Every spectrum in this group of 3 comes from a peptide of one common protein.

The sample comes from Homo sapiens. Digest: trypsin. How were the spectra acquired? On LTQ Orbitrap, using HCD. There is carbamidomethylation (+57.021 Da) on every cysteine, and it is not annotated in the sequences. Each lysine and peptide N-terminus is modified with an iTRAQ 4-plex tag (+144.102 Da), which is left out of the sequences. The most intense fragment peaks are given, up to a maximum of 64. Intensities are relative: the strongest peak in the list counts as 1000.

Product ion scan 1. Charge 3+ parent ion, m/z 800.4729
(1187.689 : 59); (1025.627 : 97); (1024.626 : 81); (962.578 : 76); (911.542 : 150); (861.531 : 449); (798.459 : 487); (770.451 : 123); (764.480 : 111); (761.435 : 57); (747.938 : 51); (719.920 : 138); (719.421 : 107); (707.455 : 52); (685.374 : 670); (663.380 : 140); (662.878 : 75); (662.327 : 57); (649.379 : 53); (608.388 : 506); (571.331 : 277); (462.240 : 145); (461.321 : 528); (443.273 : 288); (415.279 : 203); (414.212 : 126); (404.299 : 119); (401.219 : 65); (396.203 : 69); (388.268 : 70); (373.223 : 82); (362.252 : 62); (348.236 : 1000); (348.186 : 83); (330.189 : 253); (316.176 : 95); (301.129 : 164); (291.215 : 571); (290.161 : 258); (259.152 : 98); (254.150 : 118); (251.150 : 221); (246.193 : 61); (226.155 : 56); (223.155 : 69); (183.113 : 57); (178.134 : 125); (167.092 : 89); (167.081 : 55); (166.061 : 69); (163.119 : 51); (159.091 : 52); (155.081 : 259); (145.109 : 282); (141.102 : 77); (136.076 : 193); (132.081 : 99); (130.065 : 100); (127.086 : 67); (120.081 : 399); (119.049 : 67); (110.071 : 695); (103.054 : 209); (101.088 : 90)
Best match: NALQNIILYHLTPGVFIGK
Certainty: 99%
Assigned peaks: 291.215 y(1) | 348.236 y(2) | 461.321 y(3) | 608.388 y(4) | 707.455 y(5) | 764.480 y(6) | 861.531 y(7) | 962.578 y(8) | 259.152 b(1) | 330.189 b(2) | 443.273 b(3) | 571.331 b(4) | 685.374 b(5) | 798.459 b(6) | 911.542 b(7) | 1024.626 b(8) | 1187.689 b(9) | 662.878 b(10)++ | 719.421 b(11)++ | 761.435 b(12)-NH3++ | 415.279 a(3) | 127.086 int PG-CO | 155.081 int PG | 223.155 int HL-CO | 251.150 int HL | 254.150 int PGV | 301.129 int YH | 401.219 int PGVF | 414.212 int LYH | 110.071 imm H | 120.081 imm F | 136.076 imm Y | 145.109 tag ion | 719.920 b(11)++ iso1 | 1025.627 b(8) iso1

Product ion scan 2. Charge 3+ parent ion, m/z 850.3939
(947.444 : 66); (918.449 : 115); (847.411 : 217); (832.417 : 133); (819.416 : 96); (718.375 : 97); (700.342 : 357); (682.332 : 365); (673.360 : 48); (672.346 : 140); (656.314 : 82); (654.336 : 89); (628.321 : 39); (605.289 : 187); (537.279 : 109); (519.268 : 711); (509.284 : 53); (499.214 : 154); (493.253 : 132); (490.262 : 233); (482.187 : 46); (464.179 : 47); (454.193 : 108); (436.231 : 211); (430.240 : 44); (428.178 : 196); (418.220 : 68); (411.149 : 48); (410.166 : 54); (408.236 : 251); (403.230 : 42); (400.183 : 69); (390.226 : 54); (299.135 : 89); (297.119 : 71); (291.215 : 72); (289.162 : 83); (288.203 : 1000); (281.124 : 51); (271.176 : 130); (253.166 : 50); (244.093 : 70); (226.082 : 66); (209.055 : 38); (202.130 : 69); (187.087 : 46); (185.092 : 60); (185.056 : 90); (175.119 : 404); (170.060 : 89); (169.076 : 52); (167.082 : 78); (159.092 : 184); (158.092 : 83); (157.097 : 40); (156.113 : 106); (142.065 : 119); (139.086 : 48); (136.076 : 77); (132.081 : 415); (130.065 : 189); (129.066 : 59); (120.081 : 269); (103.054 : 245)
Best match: GSFTYFAPSNEAWDNLDSDIR
Certainty: 99%
Assigned peaks: 175.119 y(1) | 288.203 y(2) | 403.230 y(3) | 490.262 y(4) | 605.289 y(5) | 718.375 y(6) | 832.417 y(7) | 947.444 y(8) | 202.130 b(1) | 289.162 b(2) | 436.231 b(3) | 537.279 b(4) | 700.342 b(5) | 847.411 b(6) | 918.449 b(7) | 158.092 y(1)-NH3 | 271.176 y(2)-NH3 | 418.220 b(3)-H2O | 519.268 b(4)-H2O | 682.332 b(5)-H2O | 408.236 a(3) | 509.284 a(4) | 672.346 a(5) | 819.416 a(6) | 157.097 int PS-CO | 167.082 int PS-H2O | 185.092 int PS | 226.082 int NE-H2O | 244.093 int NE | 281.124 int PSN-H2O | 299.135 int PSN | 428.178 int PSNE | 499.214 int PSNEA | 120.081 imm F | 136.076 imm Y | 159.092 imm W

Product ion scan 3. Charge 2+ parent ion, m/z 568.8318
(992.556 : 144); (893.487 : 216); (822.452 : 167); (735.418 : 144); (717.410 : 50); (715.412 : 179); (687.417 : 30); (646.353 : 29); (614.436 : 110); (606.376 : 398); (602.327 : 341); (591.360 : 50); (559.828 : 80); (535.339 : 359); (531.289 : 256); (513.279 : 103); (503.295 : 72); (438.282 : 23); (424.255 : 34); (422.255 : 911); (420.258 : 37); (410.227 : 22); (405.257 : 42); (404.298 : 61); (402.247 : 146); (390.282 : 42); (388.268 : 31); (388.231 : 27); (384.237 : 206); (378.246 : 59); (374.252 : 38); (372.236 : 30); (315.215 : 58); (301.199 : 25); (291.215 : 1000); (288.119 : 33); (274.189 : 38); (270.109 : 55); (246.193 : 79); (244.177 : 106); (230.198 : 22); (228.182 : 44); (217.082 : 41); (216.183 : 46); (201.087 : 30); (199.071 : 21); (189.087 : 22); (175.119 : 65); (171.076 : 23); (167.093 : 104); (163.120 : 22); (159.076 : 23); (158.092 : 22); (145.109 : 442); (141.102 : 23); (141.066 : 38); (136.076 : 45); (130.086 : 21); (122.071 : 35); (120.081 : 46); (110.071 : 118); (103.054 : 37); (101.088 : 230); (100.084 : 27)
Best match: VASEALMK
Certainty: 99%
Assigned peaks: 291.215 y(1) | 422.255 y(2) | 535.339 y(3) | 606.376 y(4) | 735.418 y(5) | 822.452 y(6) | 893.487 y(7) | 244.177 b(1) | 315.215 b(2) | 402.247 b(3) | 531.289 b(4) | 602.327 b(5) | 715.412 b(6) | 274.189 y(1)-NH3 | 717.410 y(5)-H2O | 384.237 b(3)-H2O | 513.279 b(4)-H2O | 216.183 a(1) | 374.252 a(3) | 503.295 a(4) | 687.417 a(6) | 559.828 precursor-H2O++ | 141.066 int AS-H2O | 159.076 int AS | 189.087 int SE-CO | 199.071 int SE-H2O | 201.087 int EA | 217.082 int SE | 270.109 int ASE-H2O | 288.119 int ASE | 145.109 tag ion

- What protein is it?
  Periostin (POSTN, Q15063).

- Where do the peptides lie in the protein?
  GSFTYFAPSNEAWDNLDSDIR (130-150), VASEALMK (295-302), NALQNIILYHLTPGVFIGK (557-575).

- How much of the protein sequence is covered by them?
  They cover 48 of 836 residues (6%).